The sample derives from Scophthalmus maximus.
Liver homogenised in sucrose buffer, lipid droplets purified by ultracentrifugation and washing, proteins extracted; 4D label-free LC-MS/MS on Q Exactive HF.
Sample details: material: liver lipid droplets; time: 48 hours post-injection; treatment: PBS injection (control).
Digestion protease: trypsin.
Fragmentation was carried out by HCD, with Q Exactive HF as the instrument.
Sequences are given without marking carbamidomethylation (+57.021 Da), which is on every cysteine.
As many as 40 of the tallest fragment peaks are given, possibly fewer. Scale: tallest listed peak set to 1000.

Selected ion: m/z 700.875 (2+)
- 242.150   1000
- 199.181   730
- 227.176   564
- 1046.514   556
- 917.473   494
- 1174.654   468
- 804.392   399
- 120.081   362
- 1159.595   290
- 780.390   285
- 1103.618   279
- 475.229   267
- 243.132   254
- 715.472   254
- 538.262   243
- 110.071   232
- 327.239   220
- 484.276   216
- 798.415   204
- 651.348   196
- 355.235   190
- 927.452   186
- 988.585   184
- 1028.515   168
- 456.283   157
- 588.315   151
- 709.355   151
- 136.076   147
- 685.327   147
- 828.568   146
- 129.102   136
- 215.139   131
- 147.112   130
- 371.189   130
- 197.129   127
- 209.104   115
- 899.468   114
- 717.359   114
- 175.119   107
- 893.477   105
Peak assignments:
- Imm-H, 110.07
- Imm-F, 120.08
- LL-CO internal, 199.18
- HA internal, 209.10
- LL internal, 227.18
- b3, 242.15
- a4, 327.24
- b4, 355.24
- a5, 456.28
- y4, 475.23
- b5, 484.28
- y5, 588.32
- y6, 717.36
- y7, 804.39
- y8-H2O, 899.47
- y8, 917.47
- y9-H2O, 1028.52
- y9, 1046.51
- y10, 1159.60
Suggested sequence: AGLLELSELHAFT
Confidence: high
Elemental formula: C64H101N15O20
Calculated monoisotopic mass: 1399.7347 Da
Share of listed intensity explained: 61%
Cleavages seen: 7 of 12
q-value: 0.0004
Protein: Alpha-type globin isoform 2 (SMAX5B_020868, A0A2U9CRB9)
Cleavage: one end was not made by the enzyme
Order taken from the database: A1-L3, H10-T13